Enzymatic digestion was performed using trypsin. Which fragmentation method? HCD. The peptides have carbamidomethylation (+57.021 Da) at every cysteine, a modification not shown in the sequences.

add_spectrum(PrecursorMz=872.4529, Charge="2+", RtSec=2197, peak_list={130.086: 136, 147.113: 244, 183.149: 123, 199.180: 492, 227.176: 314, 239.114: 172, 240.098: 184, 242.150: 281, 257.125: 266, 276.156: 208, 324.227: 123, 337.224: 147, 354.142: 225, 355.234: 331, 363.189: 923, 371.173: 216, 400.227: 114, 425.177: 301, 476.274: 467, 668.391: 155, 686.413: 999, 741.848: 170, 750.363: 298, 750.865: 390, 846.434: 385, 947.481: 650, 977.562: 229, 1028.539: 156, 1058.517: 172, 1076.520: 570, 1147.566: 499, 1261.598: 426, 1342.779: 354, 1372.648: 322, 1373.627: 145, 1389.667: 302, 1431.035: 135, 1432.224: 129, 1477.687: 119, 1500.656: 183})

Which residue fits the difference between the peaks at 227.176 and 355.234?
The gap equals 128.058 and corresponds to glutamine (Q), which has a residue mass of 128.059.

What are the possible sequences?
ILQQNAETCPILSEK
How sure: 99%
Runners-up: none found

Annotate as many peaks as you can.
y1-NH3 (130.086); y1 (147.113); a2 (199.180); b2 (227.176); int LQ (242.150); int QQ (257.125); y2 (276.156); int PIL (324.227); b3-H2O (337.224); b3 (355.234); y3 (363.189); int CPI (371.173); y4 (476.274); y6-H2O (668.391); y6 (686.413); y13-H2O 2+ (750.363); y13-NH3 2+ (750.865); y7 (846.434); y8 (947.481); y9-H2O (1058.517); y9 (1076.520); y10 (1147.566); y11 (1261.598); y12-NH3 (1372.648); y12 (1389.667)

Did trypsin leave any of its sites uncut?
The peptide contains none.

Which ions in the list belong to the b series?
b2 and b3.

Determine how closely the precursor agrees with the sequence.
The theoretical m/z is 872.4509, which gives an error of +2.3 ppm.

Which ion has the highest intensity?
Ion: y6. m/z: 686.413. Corresponds to the last 6 residues (PILSEK), charge 1+.